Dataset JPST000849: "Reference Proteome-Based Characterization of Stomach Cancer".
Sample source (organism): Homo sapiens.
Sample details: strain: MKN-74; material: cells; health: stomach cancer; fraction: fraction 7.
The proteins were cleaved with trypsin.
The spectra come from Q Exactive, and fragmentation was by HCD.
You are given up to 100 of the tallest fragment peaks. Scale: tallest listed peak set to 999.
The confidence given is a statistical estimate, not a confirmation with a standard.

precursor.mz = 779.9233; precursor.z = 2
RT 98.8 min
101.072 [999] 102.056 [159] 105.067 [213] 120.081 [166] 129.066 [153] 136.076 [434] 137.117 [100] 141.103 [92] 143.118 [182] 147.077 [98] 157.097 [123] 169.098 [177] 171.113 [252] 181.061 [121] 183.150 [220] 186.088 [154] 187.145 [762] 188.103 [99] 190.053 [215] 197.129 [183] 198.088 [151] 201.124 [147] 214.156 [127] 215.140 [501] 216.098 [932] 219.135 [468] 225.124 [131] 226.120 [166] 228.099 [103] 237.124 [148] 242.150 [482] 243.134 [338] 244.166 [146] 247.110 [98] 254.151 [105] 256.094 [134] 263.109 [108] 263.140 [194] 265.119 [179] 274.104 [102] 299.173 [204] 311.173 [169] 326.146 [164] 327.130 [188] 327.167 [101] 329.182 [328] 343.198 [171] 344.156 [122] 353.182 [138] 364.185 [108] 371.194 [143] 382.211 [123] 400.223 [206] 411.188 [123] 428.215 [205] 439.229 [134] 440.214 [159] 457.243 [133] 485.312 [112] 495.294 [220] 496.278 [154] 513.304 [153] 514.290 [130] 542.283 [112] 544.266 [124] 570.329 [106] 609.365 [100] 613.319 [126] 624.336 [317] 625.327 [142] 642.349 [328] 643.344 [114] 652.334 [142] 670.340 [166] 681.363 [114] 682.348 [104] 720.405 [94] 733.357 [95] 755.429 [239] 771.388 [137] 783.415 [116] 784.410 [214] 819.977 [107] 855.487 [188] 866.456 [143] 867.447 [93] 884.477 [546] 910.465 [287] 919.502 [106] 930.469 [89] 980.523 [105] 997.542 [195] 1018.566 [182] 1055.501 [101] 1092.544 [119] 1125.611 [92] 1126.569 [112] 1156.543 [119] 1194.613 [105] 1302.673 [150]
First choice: TLQGLEIELQSQLS
Match confidence: fair, 75%
Alternative assignments: TIQGLEIELQSQLS (speculative, 25%)
Measured neutral mass: 1557.832 Da
Fragment assignments (best match): 219.135 = y_2, 215.140 = b_2, 343.198 = b_3, 400.223 = b_4, 513.304 = b_5, 642.349 = b_6, 755.429 = b_7, 884.477 = b_8, 997.542 = b_9, 1125.611 = b_10, 201.124 = y_2-H2O, 329.182 = y_3-H2O, 544.266 = y_5-H2O, 197.129 = b_2-H2O, 382.211 = b_4-H2O, 495.294 = b_5-H2O, 496.278 = b_5-NH3, 624.336 = b_6-H2O, 625.327 = b_6-NH3, 866.456 = b_8-H2O, 867.447 = b_8-NH3, 980.523 = b_9-NH3, 187.145 = a_2, 485.312 = a_5, 299.173 = internal-LQG, 326.146 = internal-QSQ-H2O, 344.156 = internal-QSQ, 353.182 = internal-ELQ-H2O, 371.194 = internal-ELQ, 428.215 = internal-QGLE, 457.243 = internal-LQSQ, 101.072 = imm. Q, 102.056 = imm. E